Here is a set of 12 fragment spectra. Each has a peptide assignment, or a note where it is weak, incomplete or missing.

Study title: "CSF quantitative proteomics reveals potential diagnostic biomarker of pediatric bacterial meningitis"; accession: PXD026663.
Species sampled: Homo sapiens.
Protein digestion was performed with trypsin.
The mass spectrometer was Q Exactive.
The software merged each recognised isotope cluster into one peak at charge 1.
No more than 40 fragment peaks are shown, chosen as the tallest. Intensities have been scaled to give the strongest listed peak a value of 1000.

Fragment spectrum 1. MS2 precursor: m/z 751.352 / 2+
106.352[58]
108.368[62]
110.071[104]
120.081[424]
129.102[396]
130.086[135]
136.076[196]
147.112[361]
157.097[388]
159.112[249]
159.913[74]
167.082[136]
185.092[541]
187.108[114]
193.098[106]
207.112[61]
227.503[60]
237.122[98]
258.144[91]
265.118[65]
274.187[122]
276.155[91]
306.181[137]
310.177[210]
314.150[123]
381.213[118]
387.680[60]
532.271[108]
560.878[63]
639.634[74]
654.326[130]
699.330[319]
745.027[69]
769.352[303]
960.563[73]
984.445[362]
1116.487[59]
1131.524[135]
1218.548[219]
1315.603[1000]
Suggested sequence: VSPSFSQN[Deamidated]C[Carbamidomethyl]LAYK - high
Explained peaks:
- 147.112: y1
- 310.177: y2
- 381.213: y3
- 654.326: y5
- 769.352: y6
- 984.445: y8
- 1131.524: y9
- 1218.548: y10
- 1315.603: y11
- 187.108: b2
- 129.102: y1-H2O
- 130.086: y1-NH3
- 159.112: a2
- 157.097: SP-CO internal
- 167.082: SP-H2O internal
- 185.092: SP internal
- 120.081: immonium F
- 136.076: immonium Y

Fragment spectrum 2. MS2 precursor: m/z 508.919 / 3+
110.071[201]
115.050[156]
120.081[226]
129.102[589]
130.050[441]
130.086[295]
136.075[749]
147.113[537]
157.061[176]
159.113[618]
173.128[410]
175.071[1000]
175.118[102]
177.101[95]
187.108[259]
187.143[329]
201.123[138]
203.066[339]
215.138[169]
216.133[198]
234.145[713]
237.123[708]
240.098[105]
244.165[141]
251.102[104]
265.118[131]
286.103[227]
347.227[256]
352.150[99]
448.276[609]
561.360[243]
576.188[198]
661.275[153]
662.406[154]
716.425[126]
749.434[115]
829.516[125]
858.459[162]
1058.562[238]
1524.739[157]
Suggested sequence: none found

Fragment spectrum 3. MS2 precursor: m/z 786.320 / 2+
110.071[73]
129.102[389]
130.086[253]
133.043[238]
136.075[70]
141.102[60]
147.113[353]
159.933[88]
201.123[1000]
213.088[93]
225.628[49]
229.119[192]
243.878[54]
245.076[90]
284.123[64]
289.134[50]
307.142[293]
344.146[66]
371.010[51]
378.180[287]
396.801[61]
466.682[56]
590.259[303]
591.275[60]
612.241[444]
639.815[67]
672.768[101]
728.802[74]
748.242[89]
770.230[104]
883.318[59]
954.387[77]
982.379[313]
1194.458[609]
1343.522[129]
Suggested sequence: DIDEC[Carbamidomethyl]DIVPDAC[Carbamidomethyl]K plus a sodium ion in place of a proton (+21.982 Da), site not determined - fairly high
Explained peaks:
- 147.113: y1
- 307.142: y2
- 378.180: y3
- 590.259: y5
- 1343.522: y11
- 728.802: y12^2+
- 229.119: b2
- 344.146: b3
- 770.230: b6
- 883.318: b7
- 982.379: b8
- 1194.458: b10
- 129.102: y1-H2O
- 130.086: y1-NH3
- 289.134: y2-H2O
- 201.123: a2
- 954.387: a8
- 213.088: PD internal
- 284.123: PDA internal
- 133.043: immonium C(cam)

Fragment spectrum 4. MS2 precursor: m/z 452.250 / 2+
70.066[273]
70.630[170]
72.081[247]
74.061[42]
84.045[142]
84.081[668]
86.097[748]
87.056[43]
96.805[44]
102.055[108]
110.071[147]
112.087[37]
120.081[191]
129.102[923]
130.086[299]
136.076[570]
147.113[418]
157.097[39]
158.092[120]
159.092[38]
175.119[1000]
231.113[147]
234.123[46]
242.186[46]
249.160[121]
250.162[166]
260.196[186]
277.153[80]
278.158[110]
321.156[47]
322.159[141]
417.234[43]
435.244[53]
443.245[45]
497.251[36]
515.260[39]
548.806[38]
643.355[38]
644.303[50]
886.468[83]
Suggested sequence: QFKQ[Ammonia-loss]ELK - very low; alternatively Q[Ammonia-loss]FKQELK - very low
Same sequence; the site is what is uncertain.
Explained peaks under the best match:
- 147.113: y1
- 260.196: y2
- 515.260: b4
- 644.303: b5
- 129.102: y1-H2O
- 130.086: y1-NH3
- 242.186: y2-H2O
- 497.251: b4-H2O
- 443.245: precursor-H2O^2+
- 84.045: immonium E-H2O
- 84.081: immonium K-NH3
- 86.097: immonium L/I
- 102.055: immonium E
- 120.081: immonium F

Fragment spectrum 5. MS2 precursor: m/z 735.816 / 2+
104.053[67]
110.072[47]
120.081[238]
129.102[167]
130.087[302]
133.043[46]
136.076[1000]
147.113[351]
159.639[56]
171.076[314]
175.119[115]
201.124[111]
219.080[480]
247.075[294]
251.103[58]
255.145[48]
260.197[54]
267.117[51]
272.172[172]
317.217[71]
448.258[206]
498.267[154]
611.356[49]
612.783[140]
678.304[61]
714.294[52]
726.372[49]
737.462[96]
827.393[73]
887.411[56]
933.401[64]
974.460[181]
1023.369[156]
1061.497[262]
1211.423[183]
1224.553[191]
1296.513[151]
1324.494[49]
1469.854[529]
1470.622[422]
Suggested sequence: DMYSFLEDMGLK with a sodium ion in place of a proton (+21.982 Da) (unlocalised) - fairly high
Explained peaks:
- 147.113: y1
- 260.197: y2
- 317.217: y3
- 448.258: y4
- 827.393: y7
- 974.460: y8
- 1061.497: y9
- 1224.553: y10
- 612.783: y10^2+
- 678.304: y11^2+
- 247.075: b2
- 1023.369: b8
- 1211.423: b10
- 129.102: y1-H2O
- 130.087: y1-NH3
- 219.080: a2
- 1470.622: precursor
- 251.103: YS internal
- 104.053: immonium M
- 120.081: immonium F
- 136.076: immonium Y

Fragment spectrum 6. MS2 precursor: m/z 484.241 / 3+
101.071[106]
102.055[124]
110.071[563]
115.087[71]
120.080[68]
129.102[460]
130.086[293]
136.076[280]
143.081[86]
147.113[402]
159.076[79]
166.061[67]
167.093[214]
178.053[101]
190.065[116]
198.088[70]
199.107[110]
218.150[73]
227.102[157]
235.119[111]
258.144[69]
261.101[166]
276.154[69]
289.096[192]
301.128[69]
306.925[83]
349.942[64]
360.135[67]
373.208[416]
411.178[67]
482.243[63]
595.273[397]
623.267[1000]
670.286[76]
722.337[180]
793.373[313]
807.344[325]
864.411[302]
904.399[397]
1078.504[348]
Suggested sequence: HYQH[Carbamidomethyl]VAAVDPEK - medium
Explained peaks:
- 147.113: y1
- 276.154: y2
- 373.208: y3
- 301.128: b2
- 623.267: b4
- 722.337: b5
- 793.373: b6
- 864.411: b7
- 482.243: b8^2+
- 1078.504: b9
- 129.102: y1-H2O
- 130.086: y1-NH3
- 258.144: y2-H2O
- 411.178: b3-H2O
- 595.273: a4
- 115.087: AA-CO internal
- 143.081: AA internal
- 199.107: PE-CO internal
- 227.102: PE internal
- 101.071: immonium Q
- 102.055: immonium E
- 110.071: immonium H
- 136.076: immonium Y

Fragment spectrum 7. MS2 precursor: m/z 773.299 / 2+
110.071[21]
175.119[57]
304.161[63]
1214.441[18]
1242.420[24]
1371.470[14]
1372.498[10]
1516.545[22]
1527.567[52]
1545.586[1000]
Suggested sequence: MAHGYGEESEEER with a sodium ion in place of a proton (+21.982 Da) (unlocalised) - low
Explained peaks:
- 175.119: y1
- 304.161: y2
- 1242.420: b11
- 1371.470: b12
- 1214.441: a11
- 1545.586: precursor
- 110.071: immonium H

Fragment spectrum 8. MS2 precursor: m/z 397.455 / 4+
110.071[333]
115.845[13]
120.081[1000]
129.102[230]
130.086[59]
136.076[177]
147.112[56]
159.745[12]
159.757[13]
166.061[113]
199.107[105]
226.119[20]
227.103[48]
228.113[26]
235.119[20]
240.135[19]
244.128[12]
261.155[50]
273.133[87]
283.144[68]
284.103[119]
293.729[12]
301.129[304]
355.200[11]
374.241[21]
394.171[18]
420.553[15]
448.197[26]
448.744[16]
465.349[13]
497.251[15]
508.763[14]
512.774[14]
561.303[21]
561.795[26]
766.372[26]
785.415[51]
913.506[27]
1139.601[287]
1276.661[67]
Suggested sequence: FYHPEKED[Dehydrated]GKLNK - low; alternatively FYHPEKE[Dehydrated]DGKLNK - very low
Same sequence; the site is what is uncertain.
Explained peaks under the best match:
- 147.112: y1
- 261.155: y2
- 374.241: y3
- 785.415: y7
- 913.506: y8
- 1139.601: y10
- 1276.661: y11
- 448.197: b3
- 129.102: y1-H2O
- 130.086: y1-NH3
- 244.128: y2-NH3
- 448.744: y8-NH3^2+
- 512.774: y9-H2O^2+
- 561.303: y10-H2O^2+
- 561.795: y10-NH3^2+
- 283.144: a2
- 199.107: PE-CO internal
- 227.103: PE internal
- 235.119: HP internal
- 273.133: YH-CO internal
- 301.129: YH internal
- 110.071: immonium H
- 120.081: immonium F
- 136.076: immonium Y

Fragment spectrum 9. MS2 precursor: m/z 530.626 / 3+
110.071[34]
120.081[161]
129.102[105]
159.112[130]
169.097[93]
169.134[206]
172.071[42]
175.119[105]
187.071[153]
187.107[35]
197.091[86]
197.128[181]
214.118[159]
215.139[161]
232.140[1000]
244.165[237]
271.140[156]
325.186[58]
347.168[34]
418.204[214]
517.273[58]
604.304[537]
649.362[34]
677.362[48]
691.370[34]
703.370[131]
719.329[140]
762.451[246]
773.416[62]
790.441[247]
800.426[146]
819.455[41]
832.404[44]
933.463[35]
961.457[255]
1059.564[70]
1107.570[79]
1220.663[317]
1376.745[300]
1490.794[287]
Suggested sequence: not identified

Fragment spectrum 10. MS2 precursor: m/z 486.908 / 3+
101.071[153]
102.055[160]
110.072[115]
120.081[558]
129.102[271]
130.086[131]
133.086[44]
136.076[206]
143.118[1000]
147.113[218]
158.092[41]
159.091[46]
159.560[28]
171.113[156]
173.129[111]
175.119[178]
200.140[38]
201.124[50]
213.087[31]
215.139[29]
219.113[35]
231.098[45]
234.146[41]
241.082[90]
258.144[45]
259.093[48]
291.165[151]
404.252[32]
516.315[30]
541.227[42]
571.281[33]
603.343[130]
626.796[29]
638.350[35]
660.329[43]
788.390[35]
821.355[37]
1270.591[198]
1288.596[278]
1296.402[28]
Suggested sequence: GLEEELQFSLGSK + a sodium ion in place of a proton (+21.982 Da) (site open) - fairly high
Explained peaks:
- 147.113: y1
- 234.146: y2
- 291.165: y3
- 404.252: y4
- 638.350: y6
- 1288.596: y11
- 171.113: b2
- 821.355: b7
- 129.102: y1-H2O
- 130.086: y1-NH3
- 1270.591: y11-H2O
- 143.118: a2
- 173.129: SL-CO internal
- 201.124: SL internal
- 231.098: EE-CO internal
- 241.082: EE-H2O internal
- 258.144: SLG internal
- 259.093: EE internal
- 101.071: immonium Q
- 102.055: immonium E
- 120.081: immonium F

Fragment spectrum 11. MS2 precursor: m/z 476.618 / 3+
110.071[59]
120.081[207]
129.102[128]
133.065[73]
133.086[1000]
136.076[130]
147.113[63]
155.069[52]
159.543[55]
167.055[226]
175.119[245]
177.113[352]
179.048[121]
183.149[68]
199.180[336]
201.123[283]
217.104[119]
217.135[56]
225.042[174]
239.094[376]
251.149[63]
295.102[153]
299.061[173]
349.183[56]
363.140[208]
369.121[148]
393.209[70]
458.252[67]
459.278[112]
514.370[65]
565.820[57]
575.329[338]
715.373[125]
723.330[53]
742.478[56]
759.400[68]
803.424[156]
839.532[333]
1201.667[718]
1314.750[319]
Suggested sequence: LLAGD[Dehydrated]HPIDLLLR - fairly high
Explained peaks:
- 175.119: y1
- 514.370: y4
- 742.478: y6
- 839.532: y7
- 565.820: y10^2+
- 1201.667: y11
- 1314.750: y12
- 199.180: a2
- 363.140: AGD[Dehydrated]H internal
- 110.071: immonium H

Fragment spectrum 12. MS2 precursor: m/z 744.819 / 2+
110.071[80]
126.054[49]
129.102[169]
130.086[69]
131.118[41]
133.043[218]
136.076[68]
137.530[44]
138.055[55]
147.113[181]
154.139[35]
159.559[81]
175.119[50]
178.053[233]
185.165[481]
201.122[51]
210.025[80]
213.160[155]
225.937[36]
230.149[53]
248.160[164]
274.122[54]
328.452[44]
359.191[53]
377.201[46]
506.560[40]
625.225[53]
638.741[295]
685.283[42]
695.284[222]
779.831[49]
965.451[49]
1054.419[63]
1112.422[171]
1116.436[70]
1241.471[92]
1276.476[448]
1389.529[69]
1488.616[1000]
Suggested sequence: VLC[Carbamidomethyl]DDVIC[Carbamidomethyl]DETK and a sodium ion in place of a proton (+21.982 Da), position not fixed by the fragments - fairly high
Explained peaks:
- 147.113: y1
- 248.160: y2
- 377.201: y3
- 1116.436: y9
- 1276.476: y10
- 638.741: y10^2+
- 695.284: y11^2+
- 213.160: b2
- 625.225: b5
- 1112.422: b9
- 1241.471: b10
- 129.102: y1-H2O
- 130.086: y1-NH3
- 230.149: y2-H2O
- 359.191: y3-H2O
- 185.165: a2
- 274.122: LC[Carbamidomethyl] internal
- 133.043: immonium C(cam)